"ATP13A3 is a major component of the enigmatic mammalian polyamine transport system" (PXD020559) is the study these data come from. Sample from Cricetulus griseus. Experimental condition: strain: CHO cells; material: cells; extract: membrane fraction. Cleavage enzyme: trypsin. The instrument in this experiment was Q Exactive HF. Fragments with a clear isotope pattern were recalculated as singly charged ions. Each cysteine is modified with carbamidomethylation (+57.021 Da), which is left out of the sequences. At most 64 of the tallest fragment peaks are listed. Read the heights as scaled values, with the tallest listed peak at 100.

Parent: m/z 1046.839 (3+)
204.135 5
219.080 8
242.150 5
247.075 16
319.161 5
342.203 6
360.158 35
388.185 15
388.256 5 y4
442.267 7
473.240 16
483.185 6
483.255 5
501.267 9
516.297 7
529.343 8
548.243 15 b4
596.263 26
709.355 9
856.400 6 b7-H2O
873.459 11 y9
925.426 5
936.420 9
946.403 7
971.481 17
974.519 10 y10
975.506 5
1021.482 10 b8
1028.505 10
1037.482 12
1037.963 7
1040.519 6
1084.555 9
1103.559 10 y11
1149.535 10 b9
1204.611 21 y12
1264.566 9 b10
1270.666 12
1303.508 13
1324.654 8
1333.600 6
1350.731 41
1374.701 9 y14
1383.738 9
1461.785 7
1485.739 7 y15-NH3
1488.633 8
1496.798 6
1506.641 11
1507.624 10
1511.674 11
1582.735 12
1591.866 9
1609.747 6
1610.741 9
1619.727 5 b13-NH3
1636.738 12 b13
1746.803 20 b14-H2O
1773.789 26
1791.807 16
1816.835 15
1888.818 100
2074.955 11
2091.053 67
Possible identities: {"ERFDPTQFQDCIVQGLTETGADLEAVAK": "90%"}
Molecular formula: C135H212N36O48S
Calculated monoisotopic mass: 3137.4975 Da
Explained intensity: 19%
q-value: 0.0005